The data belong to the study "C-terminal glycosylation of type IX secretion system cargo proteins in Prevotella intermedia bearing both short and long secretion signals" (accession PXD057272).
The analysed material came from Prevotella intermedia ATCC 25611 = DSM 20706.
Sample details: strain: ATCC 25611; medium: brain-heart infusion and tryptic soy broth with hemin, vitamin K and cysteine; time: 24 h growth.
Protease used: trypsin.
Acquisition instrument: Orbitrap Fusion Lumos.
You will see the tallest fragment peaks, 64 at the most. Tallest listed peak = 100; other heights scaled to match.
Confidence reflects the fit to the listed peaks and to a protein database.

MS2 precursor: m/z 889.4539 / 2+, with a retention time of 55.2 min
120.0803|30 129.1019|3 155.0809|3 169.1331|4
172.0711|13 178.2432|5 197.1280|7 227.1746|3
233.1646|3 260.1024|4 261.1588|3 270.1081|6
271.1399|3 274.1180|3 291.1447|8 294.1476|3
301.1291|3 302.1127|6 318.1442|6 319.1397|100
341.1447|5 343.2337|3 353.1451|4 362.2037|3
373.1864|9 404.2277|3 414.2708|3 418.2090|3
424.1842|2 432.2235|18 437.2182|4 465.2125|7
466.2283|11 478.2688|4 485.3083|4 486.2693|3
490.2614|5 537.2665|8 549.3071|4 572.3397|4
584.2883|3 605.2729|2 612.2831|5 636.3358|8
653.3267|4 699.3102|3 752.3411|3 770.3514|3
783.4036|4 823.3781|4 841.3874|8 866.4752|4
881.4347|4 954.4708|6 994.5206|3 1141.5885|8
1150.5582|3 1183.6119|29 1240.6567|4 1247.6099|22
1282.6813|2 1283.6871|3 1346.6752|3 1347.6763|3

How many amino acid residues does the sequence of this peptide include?
16 amino acid residues.

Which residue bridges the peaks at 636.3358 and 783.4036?
Delta = 147.0678; match: phenylalanine (F) (residue mass 147.0684).

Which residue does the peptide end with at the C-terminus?
It is lysine (K).

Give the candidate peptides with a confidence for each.
- NGFIVPGYFFSAALM[Oxidation]K 0.99

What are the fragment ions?
120.0803 imm F, 129.1019 y1-H2O, 155.0809 internal PG, 169.1331 internal VP-CO, 172.0711 b2, 197.1280 internal VP, 233.1646 internal FI-CO, 261.1588 internal FI, 291.1447 a3, 294.1476 y2, 301.1291 b3-H2O, 302.1127 b3-NH3, 318.1442 internal PGY, 319.1397 b3, 343.2337 y3-CH4SO, 404.2277 a4, 414.2708 y4-CH4SO, 432.2235 b4, 465.2125 internal PGYF, 478.2688 y4, 485.3083 y5-CH4SO, 549.3071 y5, 572.3397 y6-CH4SO, 612.2831 internal PGYFF, 636.3358 y6, 699.3102 internal PGYFFS, 783.4036 y7, 866.4752 y8-CH4SO, 1150.5582 y10, 1183.6119 y11-CH4SO, 1247.6099 y11, 1282.6813 y12-CH4SO, 1283.6871 y12-CH4SO isotope, 1346.6752 y12, 1347.6763 y12 isotope

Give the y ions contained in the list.
y2, y4, y5, y6, y7, y10, y11 and y12.

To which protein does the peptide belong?
Endonuclease (CLI71_11750, A0A2A6EC51), residues 224 to 239; number of other genes with the same peptide: 13.

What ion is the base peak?
m/z 319.1397 is identified as b3, representing the first 3 residues (NGF), charge 1+.

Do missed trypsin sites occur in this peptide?
Zero missed sites.